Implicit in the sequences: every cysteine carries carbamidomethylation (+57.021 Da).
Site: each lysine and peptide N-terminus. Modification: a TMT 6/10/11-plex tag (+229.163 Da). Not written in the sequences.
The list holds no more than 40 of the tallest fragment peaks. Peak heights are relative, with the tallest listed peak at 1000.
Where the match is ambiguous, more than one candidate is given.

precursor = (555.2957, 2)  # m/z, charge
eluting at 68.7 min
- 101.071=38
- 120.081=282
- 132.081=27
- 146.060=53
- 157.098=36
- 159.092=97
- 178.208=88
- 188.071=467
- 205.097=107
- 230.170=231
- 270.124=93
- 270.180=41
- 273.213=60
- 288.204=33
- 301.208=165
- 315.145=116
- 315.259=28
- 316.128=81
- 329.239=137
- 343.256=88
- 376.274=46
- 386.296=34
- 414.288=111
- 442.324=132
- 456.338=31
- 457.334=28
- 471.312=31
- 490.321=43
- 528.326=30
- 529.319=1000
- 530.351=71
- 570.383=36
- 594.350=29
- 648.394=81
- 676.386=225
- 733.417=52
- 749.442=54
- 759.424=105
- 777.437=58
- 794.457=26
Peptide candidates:
1. ALDFTQW: near certain
Mods: only the fixed ones
Molecular formula: C50[13C]4H77N10[15N]O14
Theoretical neutral mass: 1108.5756 Da
Precursor error: +1.1 ppm
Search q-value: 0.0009
Protein match: Sarcoplasmic/endoplasmic reticulum calcium ATPase 1 (Atp2a1, Q8R429)
Location: 961-967
Taxon: Mus musculus
Marked peaks:
- 529.319: b3
- 120.081: Imm-F
- 230.170: intact tag
- 676.386: b4
- 301.208: b1
- 315.145: y2-H2O
- 414.288: b2
- 205.097: y1
- 759.424: b5-H2O
- 159.092: Imm-W
- 648.394: a4
- 316.128: y2-NH3
- 273.213: a1
- 777.437: b5
- 749.442: a5
- 101.071: Imm-Q
- 386.296: a2

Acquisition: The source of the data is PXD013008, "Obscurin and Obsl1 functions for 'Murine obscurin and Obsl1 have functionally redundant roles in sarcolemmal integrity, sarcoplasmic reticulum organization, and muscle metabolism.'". Material from Mus musculus was analysed. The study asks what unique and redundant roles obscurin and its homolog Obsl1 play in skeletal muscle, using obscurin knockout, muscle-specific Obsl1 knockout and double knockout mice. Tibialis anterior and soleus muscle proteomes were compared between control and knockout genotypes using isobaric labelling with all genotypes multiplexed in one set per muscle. The sample: run type: fraction series; material: soleus muscle. Digestion of the proteins employed trypsin. The measurements used LTQ Orbitrap Elite as the mass spectrometer and HCD for fragmentation.